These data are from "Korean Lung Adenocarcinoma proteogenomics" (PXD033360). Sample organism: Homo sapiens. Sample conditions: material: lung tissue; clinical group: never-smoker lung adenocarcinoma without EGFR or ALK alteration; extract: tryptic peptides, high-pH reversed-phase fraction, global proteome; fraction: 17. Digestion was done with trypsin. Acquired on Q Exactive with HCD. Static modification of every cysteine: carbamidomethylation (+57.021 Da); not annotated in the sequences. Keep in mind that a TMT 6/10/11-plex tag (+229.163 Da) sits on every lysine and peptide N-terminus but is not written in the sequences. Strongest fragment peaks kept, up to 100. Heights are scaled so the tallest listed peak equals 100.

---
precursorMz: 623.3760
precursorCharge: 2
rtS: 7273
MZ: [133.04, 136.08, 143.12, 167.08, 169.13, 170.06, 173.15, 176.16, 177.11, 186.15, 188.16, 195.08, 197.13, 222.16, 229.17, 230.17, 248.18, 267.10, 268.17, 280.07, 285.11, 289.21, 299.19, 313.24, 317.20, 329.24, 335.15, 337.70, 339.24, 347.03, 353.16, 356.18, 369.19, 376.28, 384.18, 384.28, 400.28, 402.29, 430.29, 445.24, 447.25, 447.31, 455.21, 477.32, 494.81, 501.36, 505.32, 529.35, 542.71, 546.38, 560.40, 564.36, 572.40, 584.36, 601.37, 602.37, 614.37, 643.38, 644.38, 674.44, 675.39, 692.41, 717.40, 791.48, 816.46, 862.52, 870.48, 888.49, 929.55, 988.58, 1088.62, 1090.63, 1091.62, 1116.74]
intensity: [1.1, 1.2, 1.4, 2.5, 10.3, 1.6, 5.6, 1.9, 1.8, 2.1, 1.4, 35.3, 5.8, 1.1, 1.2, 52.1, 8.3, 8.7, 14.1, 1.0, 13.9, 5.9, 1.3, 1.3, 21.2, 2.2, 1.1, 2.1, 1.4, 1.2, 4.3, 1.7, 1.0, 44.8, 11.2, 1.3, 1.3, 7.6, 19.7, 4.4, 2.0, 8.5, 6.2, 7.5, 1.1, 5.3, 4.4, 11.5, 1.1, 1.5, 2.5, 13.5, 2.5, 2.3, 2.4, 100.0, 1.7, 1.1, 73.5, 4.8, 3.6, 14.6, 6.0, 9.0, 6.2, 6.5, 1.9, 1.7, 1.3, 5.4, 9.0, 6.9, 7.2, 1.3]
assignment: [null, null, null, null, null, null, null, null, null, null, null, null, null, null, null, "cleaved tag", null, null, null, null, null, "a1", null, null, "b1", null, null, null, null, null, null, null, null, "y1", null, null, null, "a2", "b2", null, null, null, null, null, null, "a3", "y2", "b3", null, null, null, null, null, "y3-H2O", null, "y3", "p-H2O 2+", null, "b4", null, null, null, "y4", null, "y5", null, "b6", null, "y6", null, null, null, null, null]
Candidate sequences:
1) SLVDPEK: high
Modified residues: only the fixed ones; Calculated mass: 1244.7382 Da; Source protein: Signal recognition particle subunit SRP72 (SRP72, O76094); Protein's organism: Homo sapiens; Order taken from the database: none